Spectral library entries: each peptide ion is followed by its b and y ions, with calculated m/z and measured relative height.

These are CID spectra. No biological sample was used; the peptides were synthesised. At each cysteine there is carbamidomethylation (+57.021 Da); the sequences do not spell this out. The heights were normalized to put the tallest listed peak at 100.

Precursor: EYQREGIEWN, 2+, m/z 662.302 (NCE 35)
1194.554:0.7 y9
1191.543:15.1 b9
1031.490:10.8 y8
1005.464:72.2 b8
903.432:21.9 y7
876.421:70.5 b7
763.337:8.2 b6
747.331:13.7 y6
706.315:10.0 b5
618.288:19.4 y5
597.781:13.1 y9^2
596.275:100.0 b9^2
577.273:16.1 b4
561.267:7.2 y4
516.249:8.5 y8^2
503.235:2.7 b8^2
452.220:0.8 y7^2
448.183:33.1 y3
438.714:1.4 b7^2
421.172:4.5 b3
382.172:0.2 b6^2
319.140:47.1 y2
293.113:1.9 b2

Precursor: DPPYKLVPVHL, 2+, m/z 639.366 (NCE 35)
1146.631:0.1 b10
1065.646:0.4 y9
1009.572:1.3 b9
968.593:0.2 y8
910.503:0.1 b8
813.451:1.7 b7
805.529:0.2 y7
714.382:0.2 b6
677.434:0.3 y6
601.298:0.2 b5
581.853:100.0 y10^2
573.819:3.6 b10^2
564.350:0.7 y5
533.326:1.6 y9^2
484.800:0.1 y8^2
473.203:0.2 b4
465.282:2.4 y4
455.755:0.1 b8^2
407.229:0.1 b7^2
403.268:0.1 y7^2
368.229:0.1 y3
339.221:0.1 y6^2
310.140:0.1 b3
301.153:0.1 b5^2
269.161:1.0 y2
213.087:0.1 b2

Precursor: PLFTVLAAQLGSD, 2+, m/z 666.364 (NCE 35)
1234.668:0.2 y12
1198.683:0.3 b12
1121.584:0.3 y11
1111.651:5.4 b11
1054.630:11.7 b10
974.515:6.6 y10
941.545:26.8 b9
873.468:3.5 y9
813.487:35.9 b8
774.399:33.5 y8
742.450:90.7 b7
671.413:4.0 b6
590.278:100.0 y6
558.329:24.3 b5
519.241:27.8 y5
459.260:5.1 b4
391.182:16.9 y4
358.213:5.3 b3
278.098:3.9 y3
221.077:2.2 y2
211.144:1.5 b2

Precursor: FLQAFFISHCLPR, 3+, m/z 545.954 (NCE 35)
1091.567:0.1 b9
1029.530:0.2 y8
954.508:0.2 b8
882.461:0.2 y7
867.476:0.2 b7
769.377:0.7 y6
754.392:0.5 b6
744.893:6.4 y12^2
731.371:0.1 b12^2
688.351:100.0 y11^2
682.845:0.3 b11^2
682.345:0.3 y5
626.303:0.3 b10^2
624.321:34.4 y10^2
607.324:0.8 b5
588.803:11.9 y9^2
546.287:0.1 b9^2
515.269:5.8 y8^2
460.255:2.3 b4
441.734:2.8 y7^2
389.218:3.4 b3
385.256:1.7 y3
385.192:1.7 y6^2
341.676:0.8 y5^2
273.147:0.1 y4^2
272.172:0.5 y2
261.160:8.7 b2
175.119:0.2 y1

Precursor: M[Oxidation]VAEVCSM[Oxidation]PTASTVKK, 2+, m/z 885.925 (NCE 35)
1624.738:2.3 b15
1623.808:0.6 y15
1524.740:9.3 y14
1496.643:8.1 b14
1453.703:18.2 y13
1397.575:2.3 b13
1324.660:38.3 y12
1296.527:3.1 b12
1225.592:81.9 y11
1209.495:9.4 b11
1138.458:3.4 b10
1065.561:30.2 y10
1037.410:0.5 b9
978.529:14.5 y9
940.357:13.8 b8
831.493:100.0 y8
812.873:13.1 b15^2
812.408:13.1 y15^2
793.322:6.5 b7
762.873:60.8 y14^2
734.441:3.7 y7
727.355:9.3 y13^2
706.290:10.7 b6
662.834:12.6 y12^2
633.393:13.3 y6
613.299:3.3 y11^2
562.356:20.0 y5
546.259:20.0 b5
533.284:0.9 y10^2
475.324:10.1 y4
447.191:21.4 b4
416.250:1.0 y8^2
374.276:3.3 y3
318.148:12.1 b3
275.208:1.7 y2
247.111:0.5 b2

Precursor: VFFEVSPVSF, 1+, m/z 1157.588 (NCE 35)
1058.519:0.9 y9
992.509:84.6 b9
911.451:21.4 y8
905.477:100.0 b8
806.408:28.1 b7
764.383:8.5 y7
709.356:45.8 b6
635.340:10.0 y6
622.324:16.7 b5
536.271:61.9 y5
523.255:18.7 b4
449.239:57.0 y4
394.213:1.1 b3
352.187:0.6 y3

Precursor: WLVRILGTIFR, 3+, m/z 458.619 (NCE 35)
1052.661:0.1 b9
939.577:0.8 b8
838.530:1.2 b7
819.509:0.8 y7
781.508:2.0 b6
706.425:2.0 y6
668.424:3.6 b5
600.369:1.5 b10^2
594.385:53.4 y10^2
593.341:31.2 y5
555.340:1.7 b4
537.843:100.0 y9^2
536.319:3.4 y4
526.834:3.3 b9^2
488.309:15.6 y8^2
470.292:1.3 b8^2
435.271:8.1 y3
419.769:2.8 b7^2
399.239:3.7 b3
391.258:24.5 b6^2
353.716:0.5 y6^2
334.716:4.3 b5^2
322.187:8.9 y2
300.171:22.0 b2
297.174:1.3 y5^2
278.174:0.8 b4^2
268.663:1.6 y4^2
218.139:0.8 y3^2
175.119:1.6 y1

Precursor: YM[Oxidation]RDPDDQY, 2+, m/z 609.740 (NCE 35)
1055.410:1.4 y8
1037.399:6.8 b8
909.341:31.7 b7
908.374:9.1 y7
794.314:12.5 b6
752.273:4.4 y6
679.287:1.1 b5
637.246:17.6 y5
582.234:22.7 b4
540.194:0.5 y4
528.209:2.4 y8^2
519.203:100.0 b8^2
467.207:5.2 b3
455.174:16.0 b7^2
425.167:3.2 y3
397.661:1.1 b6^2
311.106:3.3 b2
310.140:8.1 y2
182.081:0.8 y1

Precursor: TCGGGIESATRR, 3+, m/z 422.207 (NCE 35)
946.506:0.1 y9
762.309:0.1 b8
719.379:0.1 y6
675.277:0.4 b7
590.337:1.7 y5
582.283:15.6 y11^2
546.234:2.8 b6
545.751:2.2 b11^2
503.305:52.5 y4
502.268:100.0 y10^2
473.757:8.7 y9^2
445.246:2.7 y8^2
433.150:0.8 b5
432.268:0.4 y3
416.735:32.1 y7^2
376.129:1.7 b4
360.193:1.2 y6^2
331.220:1.0 y2
319.107:1.7 b3
295.672:2.6 y5^2
262.086:16.2 b2
252.156:0.4 y4^2
175.119:2.0 y1
166.114:0.3 y2^2

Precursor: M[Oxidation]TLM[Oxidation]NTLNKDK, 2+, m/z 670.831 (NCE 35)
1194.549:89.4 b10
1193.620:10.5 y10
1092.572:46.2 y9
1079.522:30.4 b9
979.488:100.0 y8
951.427:31.6 b8
837.384:18.0 b7
832.452:85.9 y7
724.300:19.4 b6
718.409:31.7 y6
623.253:63.6 b5
617.362:75.7 y5
597.778:81.6 b10^2
597.313:81.6 y10^2
546.790:83.9 y9^2
540.265:35.4 b9^2
509.210:34.5 b4
504.278:62.7 y4
490.247:16.1 y8^2
416.730:5.2 y7^2
390.235:27.6 y3
362.174:42.4 b3
309.184:4.3 y5^2
262.140:47.3 y2
249.090:37.3 b2

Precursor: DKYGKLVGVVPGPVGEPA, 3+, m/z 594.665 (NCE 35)
1190.678:0.1 y13
1077.594:0.1 y12
1059.620:0.4 b10
978.525:0.1 y11
960.551:0.5 b9
861.483:0.1 b8
846.970:0.3 b17^2
822.436:2.8 y9
804.461:0.5 b7
798.443:100.0 b16^2
769.932:0.4 y16^2
733.922:1.5 b15^2
723.367:5.2 y8
705.411:8.7 b14^2
705.393:8.7 b6
688.401:0.3 y15^2
659.890:0.1 y14^2
626.314:0.1 y7
607.351:0.4 b12^2
569.293:0.3 y6
530.313:6.6 b10^2
480.779:5.6 b9^2
472.240:0.2 y5
464.214:0.3 b4
431.245:0.1 b8^2
407.193:0.2 b3
402.734:0.2 b7^2
373.172:0.8 y4
353.200:0.1 b6^2
316.150:0.1 y3
244.129:0.4 b2
187.108:7.7 y2

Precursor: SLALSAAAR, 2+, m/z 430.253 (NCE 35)
772.468:0.1 y8
685.388:1.8 b8
659.383:100.0 y7
614.351:4.4 b7
588.346:34.5 y6
543.314:7.1 b6
475.262:64.6 y5
472.277:12.1 b5
388.230:22.2 y4
385.245:30.4 b4
330.195:4.0 y7^2
317.193:14.2 y3
294.677:0.2 y6^2
272.160:29.9 b3
246.156:6.8 y2
238.135:0.1 y5^2
201.123:34.8 b2
175.119:2.5 y1

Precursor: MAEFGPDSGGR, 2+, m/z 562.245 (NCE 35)
992.443:6.8 y10
949.372:0.7 b10
921.406:27.1 y9
892.351:0.7 b9
835.329:2.1 b8
792.363:71.8 y8
748.297:5.2 b7
645.295:100.0 y7
633.270:0.5 b6
588.274:61.8 y6
536.217:25.3 b5
496.725:6.8 y10^2
491.221:3.5 y5
479.196:30.2 b4
461.207:19.1 y9^2
396.685:1.6 y8^2
376.194:13.6 y4
332.127:37.1 b3
323.151:5.0 y7^2
294.640:4.0 y6^2
289.162:8.0 y3
232.140:1.7 y2
203.085:15.8 b2
175.119:7.7 y1

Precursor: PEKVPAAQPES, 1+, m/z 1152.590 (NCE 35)
1055.537:1.3 y10
1047.547:27.9 b10
926.494:14.1 y9
918.504:2.3 b9
821.452:100.0 b8
798.399:11.5 y8
699.331:80.1 y7
693.393:16.9 b7
622.356:5.8 b6
602.278:0.1 y6
551.319:0.9 b5
531.241:0.7 y5
460.204:1.8 y4
454.266:5.4 b4
355.198:1.9 b3
332.145:1.4 y3